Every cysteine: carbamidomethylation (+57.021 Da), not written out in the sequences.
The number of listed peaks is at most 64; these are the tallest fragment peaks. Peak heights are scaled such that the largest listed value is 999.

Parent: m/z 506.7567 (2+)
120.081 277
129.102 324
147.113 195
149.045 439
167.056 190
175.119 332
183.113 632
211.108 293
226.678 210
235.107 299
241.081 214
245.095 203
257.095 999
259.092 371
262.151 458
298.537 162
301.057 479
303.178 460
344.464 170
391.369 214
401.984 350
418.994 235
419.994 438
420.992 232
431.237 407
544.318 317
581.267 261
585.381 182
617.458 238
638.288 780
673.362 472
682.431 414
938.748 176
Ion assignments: 183.113 [a2], 673.362 [y5], 303.178 [y2], 431.237 [y3], 175.119 [y1], 544.318 [y4], 211.108 [b2]
Hits:
1. (pyro)-QVEELQQR | very high
Precursor mass error: +0.3 ppm
Intensity explained: 26%
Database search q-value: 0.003

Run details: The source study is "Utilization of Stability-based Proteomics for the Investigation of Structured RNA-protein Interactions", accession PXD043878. The biological source of the sample is Homo sapiens. Conditions of this sample: strain: LNCaP; material: nuclear lysate. Digest: trypsin. For these measurements the instrument was Orbitrap Exploris 480 and fragmentation was done by HCD.